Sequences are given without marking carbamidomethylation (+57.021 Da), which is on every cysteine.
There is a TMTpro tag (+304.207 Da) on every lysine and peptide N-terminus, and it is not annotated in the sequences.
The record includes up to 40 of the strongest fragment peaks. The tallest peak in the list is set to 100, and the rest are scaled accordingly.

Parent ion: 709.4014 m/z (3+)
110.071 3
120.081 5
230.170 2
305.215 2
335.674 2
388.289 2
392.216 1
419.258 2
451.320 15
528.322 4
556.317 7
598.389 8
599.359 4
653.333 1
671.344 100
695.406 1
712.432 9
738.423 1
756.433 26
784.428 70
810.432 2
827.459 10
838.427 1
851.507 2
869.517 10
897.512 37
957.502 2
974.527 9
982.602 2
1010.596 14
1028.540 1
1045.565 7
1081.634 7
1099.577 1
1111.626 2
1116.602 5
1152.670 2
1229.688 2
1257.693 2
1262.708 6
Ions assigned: [(110.071, "imm. H"), (120.081, "imm. F"), (305.215, "cleaved tag"), (419.258, "b2"), (451.320, "y1"), (528.322, "a3"), (556.317, "b3"), (598.389, "y2"), (653.333, "b4-H2O"), (671.344, "b4"), (695.406, "y3-NH3"), (712.432, "y3"), (756.433, "a5"), (784.428, "b5"), (810.432, "y4-NH3"), (827.459, "y4"), (869.517, "a6"), (897.512, "b6"), (957.502, "y5-NH3"), (974.527, "y5"), (982.602, "a7"), (1010.596, "b7"), (1028.540, "y6-NH3"), (1045.565, "y6"), (1081.634, "b8"), (1099.577, "y7-NH3"), (1116.602, "y7"), (1152.670, "b9"), (1229.688, "y8")]
Interpretation: GGHDIILAAFDNFK, 99%
Modified residues: only the fixed ones; Chemical formula: C86[13C]14H154N20[15N]4O26; Theoretical neutral mass: 2125.1817 Da; Bonds covered: 12 of 13; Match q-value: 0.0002; Taxon: Rattus norvegicus; Observed mass: 2125.182 Da; Order taken from the database: G1-G2

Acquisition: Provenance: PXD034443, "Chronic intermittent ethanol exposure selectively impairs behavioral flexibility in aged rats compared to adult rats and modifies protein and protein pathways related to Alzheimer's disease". This one is from Rattus norvegicus. Recorded for this sample: material: hippocampus; time: young adult (8 weeks old at start); tmt mix: ethanol gavage and water gavage rats; fraction: 11. The proteins were cleaved with trypsin. Spectrometer: Q Exactive HF.